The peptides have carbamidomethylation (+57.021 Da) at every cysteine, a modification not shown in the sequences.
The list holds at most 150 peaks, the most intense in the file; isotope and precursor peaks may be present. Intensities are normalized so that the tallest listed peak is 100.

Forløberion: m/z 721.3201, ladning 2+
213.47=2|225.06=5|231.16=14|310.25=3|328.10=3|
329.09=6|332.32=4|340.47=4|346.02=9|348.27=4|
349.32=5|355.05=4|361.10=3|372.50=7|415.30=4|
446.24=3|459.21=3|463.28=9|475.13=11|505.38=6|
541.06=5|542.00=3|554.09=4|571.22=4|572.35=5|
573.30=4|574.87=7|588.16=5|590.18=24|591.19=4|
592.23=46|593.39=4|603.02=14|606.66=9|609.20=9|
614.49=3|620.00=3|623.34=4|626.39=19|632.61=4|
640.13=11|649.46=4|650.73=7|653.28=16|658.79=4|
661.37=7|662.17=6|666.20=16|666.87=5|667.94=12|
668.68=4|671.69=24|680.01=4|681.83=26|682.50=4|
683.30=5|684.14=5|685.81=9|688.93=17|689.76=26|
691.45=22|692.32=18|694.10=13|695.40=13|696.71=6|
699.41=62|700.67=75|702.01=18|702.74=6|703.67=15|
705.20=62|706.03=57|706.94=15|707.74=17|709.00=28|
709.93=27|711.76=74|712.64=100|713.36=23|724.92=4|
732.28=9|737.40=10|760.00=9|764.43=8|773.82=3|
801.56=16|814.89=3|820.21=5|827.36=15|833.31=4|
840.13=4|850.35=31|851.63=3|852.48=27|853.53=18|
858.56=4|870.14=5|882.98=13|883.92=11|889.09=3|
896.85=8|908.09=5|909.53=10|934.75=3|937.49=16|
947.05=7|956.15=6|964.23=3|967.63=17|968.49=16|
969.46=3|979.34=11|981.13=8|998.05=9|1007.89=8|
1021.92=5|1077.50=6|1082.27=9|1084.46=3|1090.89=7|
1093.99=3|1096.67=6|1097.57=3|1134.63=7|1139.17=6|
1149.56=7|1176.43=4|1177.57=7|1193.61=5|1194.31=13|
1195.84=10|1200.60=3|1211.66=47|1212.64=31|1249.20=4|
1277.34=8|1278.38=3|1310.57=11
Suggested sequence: TEDEN(deam)FIENTTK [confident]
Modifications: deamidation on N5 | Share of listed intensity explained: 28% | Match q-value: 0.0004 | Protein match: DUF3037 family protein (B2M23_20735, A0AAC9W585) | Position in protein: 105-116 | Organism: Eubacterium limosum | Precursor neutral mass: 1440.626 Da | Stretches of unproven order: T1-E2, T10-K12
Explained peaks: 712.64 [precursor-H2O^2+]; 705.20 [y6]; 1211.66 [y10]; 592.23 [y5]; 1212.64 [y10 M+1]; 850.35 [b7]; 852.48 [y7]; 590.18 [b5]; 853.53 [y7 M+1]; 231.16 [b2 or y2-NH3]; 475.13 [b4]; 979.34 [b8]; 737.40 [b6]; 346.02 [b3]; 463.28 [y4]; 349.32 [y3]; 1193.61 [y10-H2O]; 833.31 [b7-NH3]; 1176.43 [b10-H2O]; 591.19 [b5 M+1]; 593.39 [y5 M+1]; 446.24 [y4-NH3]; 328.10 [b3-H2O]

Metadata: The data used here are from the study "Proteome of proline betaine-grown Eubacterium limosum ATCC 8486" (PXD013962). Organism of origin: Eubacterium limosum. The sample: strain: ATCC 8486; material: cells; medium: defined medium with 50 mM proline betaine; treatment: growth substrate proline betaine. The peptides result from digestion with trypsin. Instrument for these spectra: Orbitrap Fusion. MS2 resolution: low (0.5 m/z tolerance).